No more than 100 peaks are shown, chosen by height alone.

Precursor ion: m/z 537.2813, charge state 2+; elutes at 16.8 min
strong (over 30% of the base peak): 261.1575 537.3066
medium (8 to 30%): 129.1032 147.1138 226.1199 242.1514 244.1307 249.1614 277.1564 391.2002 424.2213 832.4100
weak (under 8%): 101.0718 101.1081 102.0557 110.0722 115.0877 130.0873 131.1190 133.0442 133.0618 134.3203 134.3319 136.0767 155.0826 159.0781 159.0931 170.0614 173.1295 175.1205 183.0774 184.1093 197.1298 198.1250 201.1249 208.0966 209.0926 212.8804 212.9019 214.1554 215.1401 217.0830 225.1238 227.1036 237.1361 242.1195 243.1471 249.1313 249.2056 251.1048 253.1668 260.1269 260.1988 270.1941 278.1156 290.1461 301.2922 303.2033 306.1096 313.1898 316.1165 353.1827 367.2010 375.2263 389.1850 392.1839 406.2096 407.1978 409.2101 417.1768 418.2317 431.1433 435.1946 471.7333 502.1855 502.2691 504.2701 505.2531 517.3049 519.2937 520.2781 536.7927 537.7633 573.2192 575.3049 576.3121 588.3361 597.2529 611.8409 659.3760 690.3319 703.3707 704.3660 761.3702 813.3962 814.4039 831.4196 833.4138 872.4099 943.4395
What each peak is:
y1+ +K	147.1138
y2+ +I	260.1988
y3+ +D	375.2263
y4+ +E	504.2701
y5+ +A	575.3049
y6+ +N(deam)	690.3319
y7+ +A	761.3702
y8+ +A	832.4100
b2+ +LQ	242.1514
b3+ +A	313.1898
y1-H2O+	129.1032
y1-NH3+	130.0873
y8-H2O+	814.4039
y9-NH3+	943.4395
y9-H2O++	471.7333
b2-NH3+	225.1238
b4-NH3+	367.2010
a2+	214.1554
imm(Q)	101.0718
imm(K)	101.1081
imm(E)	102.0557
y5+ M+1	576.3121
y8+ M+1	833.4138
Top candidate: LQAAN(deam)AEDIK
How sure: 0.99
Modifications: deamidation on N5
Molecular formula: C45H76N12O18
Bond coverage: 8 of 9

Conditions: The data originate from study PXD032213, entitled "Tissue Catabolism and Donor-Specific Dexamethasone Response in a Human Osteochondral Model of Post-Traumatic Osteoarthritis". The analysed material came from Homo sapiens. Conditions of this sample: material: explant culture medium; clinical group: normal (Collins grade 0-1); treatment: mechanical injury + TNF-alpha/IL-6/sIL-6R; dose: 60% strain impact; 25 ng/mL TNF-alpha + 50 ng/mL IL-6 + 250 ng/mL sIL-6R; time: pooled medium days 3-21; medium: low-glucose phenol red-free DMEM. Protein cleavage by trypsin. Mass spectrometer Q Exactive HF-X, fragmentation HCD.